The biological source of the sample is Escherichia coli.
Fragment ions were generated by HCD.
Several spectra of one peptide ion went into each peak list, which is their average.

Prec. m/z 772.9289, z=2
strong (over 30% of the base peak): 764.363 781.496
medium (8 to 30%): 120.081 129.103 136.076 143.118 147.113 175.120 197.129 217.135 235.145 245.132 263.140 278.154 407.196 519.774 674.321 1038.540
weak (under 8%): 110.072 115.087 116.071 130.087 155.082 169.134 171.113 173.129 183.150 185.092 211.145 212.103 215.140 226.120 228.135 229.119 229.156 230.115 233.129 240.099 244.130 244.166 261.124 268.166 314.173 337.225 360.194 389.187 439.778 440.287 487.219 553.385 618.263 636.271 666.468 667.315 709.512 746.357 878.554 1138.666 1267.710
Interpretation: RGLILIDPPYEMK 0.99
Modifications: none | Chemical formula: C71H117N17O19S | Calculated monoisotopic mass: 1543.8432 Da | Share of listed intensity explained: 57% | Cleavages seen: 7 of 12 | Protein: Ribosomal RNA large subunit methyltransferase J (rlmJ, P37634) | Organism: Escherichia coli | Stretches of unproven order: R1-L5, P9-Y10
Peak identities: 129.103: y1-H2O | 130.087: y1-NH3 | 136.076: imm(Y) | 143.118: GL-CO internal | 147.113: y1 | 171.113: GL internal | 229.119: ID internal | 261.124: y2-NH3 | 278.154: y2 | 389.187: y3-H2O | 407.196: y3 | 439.778: b8(2+) | 440.287: b8(2+) M+1 | 487.219: PPYE internal | 553.385: b5 | 618.263: PPYEM internal | 666.468: b6 | 667.315: y5 | 746.357: y6-H2O | 764.363: y6 | 781.496: b7 | 878.554: b8 | 1138.666: b10 | 1267.710: b11